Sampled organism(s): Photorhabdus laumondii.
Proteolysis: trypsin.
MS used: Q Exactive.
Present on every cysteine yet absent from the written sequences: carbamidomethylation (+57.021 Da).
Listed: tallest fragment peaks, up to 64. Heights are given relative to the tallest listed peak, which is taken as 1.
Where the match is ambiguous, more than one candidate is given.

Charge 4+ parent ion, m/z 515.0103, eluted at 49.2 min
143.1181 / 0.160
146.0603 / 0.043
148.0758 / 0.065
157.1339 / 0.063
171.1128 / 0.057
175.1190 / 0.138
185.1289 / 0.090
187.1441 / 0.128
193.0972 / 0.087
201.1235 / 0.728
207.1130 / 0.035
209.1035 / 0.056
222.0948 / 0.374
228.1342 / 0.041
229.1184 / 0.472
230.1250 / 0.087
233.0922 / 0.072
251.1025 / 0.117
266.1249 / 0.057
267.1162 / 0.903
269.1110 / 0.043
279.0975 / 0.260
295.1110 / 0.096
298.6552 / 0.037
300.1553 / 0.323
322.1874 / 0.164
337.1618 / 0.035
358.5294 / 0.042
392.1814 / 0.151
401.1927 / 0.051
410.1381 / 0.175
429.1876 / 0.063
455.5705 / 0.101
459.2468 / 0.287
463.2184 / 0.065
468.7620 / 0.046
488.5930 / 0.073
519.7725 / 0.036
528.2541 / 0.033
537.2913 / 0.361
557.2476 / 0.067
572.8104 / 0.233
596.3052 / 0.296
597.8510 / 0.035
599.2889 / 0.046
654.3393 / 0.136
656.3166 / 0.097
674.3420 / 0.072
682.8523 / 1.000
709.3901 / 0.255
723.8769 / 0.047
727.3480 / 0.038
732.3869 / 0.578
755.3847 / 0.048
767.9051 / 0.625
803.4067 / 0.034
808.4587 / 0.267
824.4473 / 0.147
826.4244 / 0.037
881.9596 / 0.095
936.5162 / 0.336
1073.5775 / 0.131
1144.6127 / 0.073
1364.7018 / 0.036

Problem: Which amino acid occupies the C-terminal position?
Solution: That is arginine (R).

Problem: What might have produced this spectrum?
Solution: MYDLAVGYAHQVLHHFR
How sure: confident, 99%
Other possibilities: none found

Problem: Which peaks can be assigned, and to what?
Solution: 143.1181: internal-AV-28, 157.1339: internal-LA-28, 171.1128: internal-AV, 175.1190: y1, 185.1289: internal-LA, 201.1235: internal-DL-28, 209.1035: internal-AH, 228.1342: internal-QV, 229.1184: internal-DL, 230.1250: y3^2+, 251.1025: internal-YD-28, 266.1249: internal-HQ, 267.1162: a2, 279.0975: internal-YD, 295.1110: b2, 298.6552: y4^2+, 300.1553: internal-DLA, 322.1874: y2, 337.1618: internal-AHQ, 358.5294: y8^3+, 392.1814: internal-YDL, 410.1381: b3, 429.1876: internal-GYAH, 455.5705: y11^3+, 459.2468: y3, 463.2184: internal-YDLA, 468.7620: y7^2+, 488.5930: y12^3+, 537.2913: y8^2+, 572.8104: y9^2+, 596.3052: y4, 654.3393: y10^2+, 674.3420: y11-17^2+, 682.8523: y11^2+, 709.3901: y5, 723.8769: y12-17^2+, 732.3869: y12^2+, 767.9051: y13^2+, 808.4587: y6, 824.4473: y14^2+, 881.9596: y15^2+, 936.5162: y7, 1073.5775: y8, 1144.6127: y9, 1364.7018: y11